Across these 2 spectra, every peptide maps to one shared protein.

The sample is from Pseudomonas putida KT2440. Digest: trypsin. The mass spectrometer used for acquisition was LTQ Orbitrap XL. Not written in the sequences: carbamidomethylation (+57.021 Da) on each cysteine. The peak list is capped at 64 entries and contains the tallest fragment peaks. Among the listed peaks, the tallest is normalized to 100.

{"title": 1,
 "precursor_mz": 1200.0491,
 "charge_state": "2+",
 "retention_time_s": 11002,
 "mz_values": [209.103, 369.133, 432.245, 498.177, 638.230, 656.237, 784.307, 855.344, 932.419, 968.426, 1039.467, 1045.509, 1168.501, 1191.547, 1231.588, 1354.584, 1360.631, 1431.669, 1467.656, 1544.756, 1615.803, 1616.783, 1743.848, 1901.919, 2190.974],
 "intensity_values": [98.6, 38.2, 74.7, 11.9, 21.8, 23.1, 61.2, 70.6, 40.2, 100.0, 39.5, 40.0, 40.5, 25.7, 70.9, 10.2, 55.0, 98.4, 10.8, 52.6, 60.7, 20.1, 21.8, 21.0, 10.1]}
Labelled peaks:
mz,ion
209.103,b2
369.133,b3
432.245,y4
498.177,b4
638.230,b6-H2O
656.237,b6
784.307,b7
855.344,b8
932.419,y8
968.426,b9
1039.467,b10
1045.509,y9
1168.501,b11
1191.547,p-NH3^2+
1231.588,y10
1354.584,b12
1360.631,y11
1431.669,y12
1467.656,b13
1544.756,y13
1615.803,y14
1743.848,y15
1901.919,y17
2190.974,y19
ID: AHCESAQALAEWLEQQDGVEK
Match confidence: 99%

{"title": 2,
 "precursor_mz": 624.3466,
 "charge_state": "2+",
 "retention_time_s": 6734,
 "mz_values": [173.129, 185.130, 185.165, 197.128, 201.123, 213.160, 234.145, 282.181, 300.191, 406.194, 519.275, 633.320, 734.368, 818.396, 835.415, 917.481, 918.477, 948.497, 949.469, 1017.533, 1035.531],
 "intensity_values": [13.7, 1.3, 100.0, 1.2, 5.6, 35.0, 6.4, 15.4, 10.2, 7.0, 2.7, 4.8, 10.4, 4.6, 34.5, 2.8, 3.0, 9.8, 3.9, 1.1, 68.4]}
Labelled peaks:
mz,ion
173.129,int. IS-CO
185.165,a2
201.123,int. IS
213.160,b2
234.145,y2
282.181,b3-H2O
300.191,b3
406.194,y4
519.275,y5
633.320,y6
734.368,y7
818.396,y8-NH3
835.415,y8
948.497,y9
1035.531,y10
ID: VISITTNLGDSK
Match confidence: 99%

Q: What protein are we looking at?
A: O-succinylhomoserine sulfhydrylase (metZ, Q88LD4).

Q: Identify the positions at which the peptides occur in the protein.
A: AHCESAQALAEWLEQQDGVEK (274-294), VISITTNLGDSK (340-351).

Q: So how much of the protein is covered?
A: Covered: 33 of 403 residues = 8%.